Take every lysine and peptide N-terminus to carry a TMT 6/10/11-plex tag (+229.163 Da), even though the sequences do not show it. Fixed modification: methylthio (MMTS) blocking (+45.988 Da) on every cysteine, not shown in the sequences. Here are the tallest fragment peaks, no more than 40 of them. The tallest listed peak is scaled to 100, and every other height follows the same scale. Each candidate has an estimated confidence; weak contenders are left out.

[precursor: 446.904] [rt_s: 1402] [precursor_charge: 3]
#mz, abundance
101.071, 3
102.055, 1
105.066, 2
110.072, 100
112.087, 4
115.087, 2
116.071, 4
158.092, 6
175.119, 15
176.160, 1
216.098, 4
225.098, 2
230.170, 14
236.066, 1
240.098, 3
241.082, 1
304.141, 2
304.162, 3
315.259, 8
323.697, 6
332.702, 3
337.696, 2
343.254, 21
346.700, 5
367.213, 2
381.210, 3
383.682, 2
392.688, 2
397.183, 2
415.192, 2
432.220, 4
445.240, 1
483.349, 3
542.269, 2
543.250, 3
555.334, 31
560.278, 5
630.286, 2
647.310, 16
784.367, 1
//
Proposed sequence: LPDHSQQER, probability 99%
Elemental formula: C53[13C]4H92N17[15N]O19; Monoisotopic mass: 1337.6891 Da; Explained intensity: 89%; Bonds covered: 7 of 8; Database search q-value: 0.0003
Explained peaks: 101.071 is imm(Q), 102.055 is imm(E), 110.072 is imm(H), 112.087 is imm(R-NH3), 158.092 is y1-NH3, 175.119 is y1, 216.098 is int(SQ), 225.098 is int(HS), 230.170 is cleaved tag, 304.162 is y2, 315.259 is a1, 337.696 is b4-H2O 2+, 343.254 is b1, 346.700 is b4 2+, 381.210 is b5-H2O 2+, 383.682 is y6-H2O 2+, 392.688 is y6 2+, 415.192 is y3-NH3, 432.220 is y3, 445.240 is b6-H2O 2+, 542.269 is y4-H2O, 543.250 is y4-NH3, 555.334 is b3, 560.278 is y4, 630.286 is y5-NH3, 647.310 is y5, 784.367 is y6

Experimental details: The sample was prepared from Oryctolagus cuniculus. The sample: strain: New Zealand White; material: left ventricular myocardium; tmt channels: daunorubicin-treated and saline control, 3 animals each. The digestion used trypsin. MS instrument: Q Exactive | fragmentation: HCD.